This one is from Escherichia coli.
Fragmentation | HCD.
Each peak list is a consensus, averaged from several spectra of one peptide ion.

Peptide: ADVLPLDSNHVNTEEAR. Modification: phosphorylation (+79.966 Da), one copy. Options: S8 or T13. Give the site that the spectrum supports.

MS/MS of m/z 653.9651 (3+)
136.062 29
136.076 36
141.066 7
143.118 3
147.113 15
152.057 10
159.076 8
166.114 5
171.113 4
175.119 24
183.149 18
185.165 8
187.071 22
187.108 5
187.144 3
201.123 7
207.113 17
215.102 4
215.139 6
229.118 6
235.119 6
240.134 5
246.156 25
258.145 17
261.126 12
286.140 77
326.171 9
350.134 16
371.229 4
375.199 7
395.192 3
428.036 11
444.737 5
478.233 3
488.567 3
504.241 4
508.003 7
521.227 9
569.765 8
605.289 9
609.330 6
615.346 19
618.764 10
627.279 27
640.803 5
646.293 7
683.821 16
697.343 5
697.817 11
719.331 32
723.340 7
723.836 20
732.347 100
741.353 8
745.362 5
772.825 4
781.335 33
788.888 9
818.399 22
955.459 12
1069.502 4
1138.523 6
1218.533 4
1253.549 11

S8 accounts for y6 at 719.331, y7 at 818.399 and y8 at 955.459, which T13 cannot do. S8 bears the modification, and the peptide is ADVLPLDS[+79.9663]NHVNTEEAR.

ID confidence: very high, 99%
Fragment matches: [(159.076, "a2"), (175.119, "y1"), (187.071, "b2"), (187.108, "DV-CO internal"), (201.123, "LD-CO internal"), (215.102, "DV internal"), (229.118, "LD internal"), (246.156, "y2"), (258.145, "a3"), (286.140, "b3"), (326.171, "PLD internal"), (375.199, "y3"), (478.233, "y8^2"), (504.241, "y4"), (569.765, "y10-H3PO4^2"), (605.289, "y5"), (627.279, "y11-H3PO4^2"), (683.821, "y12-H3PO4^2"), (719.331, "y6"), (732.347, "y13-H3PO4^2"), (772.825, "y13-NH3^2"), (781.335, "y13^2"), (788.888, "y14-H3PO4^2"), (818.399, "y7"), (955.459, "y8"), (1069.502, "y9"), (1138.523, "y10-H3PO4"), (1253.549, "y11-H3PO4")]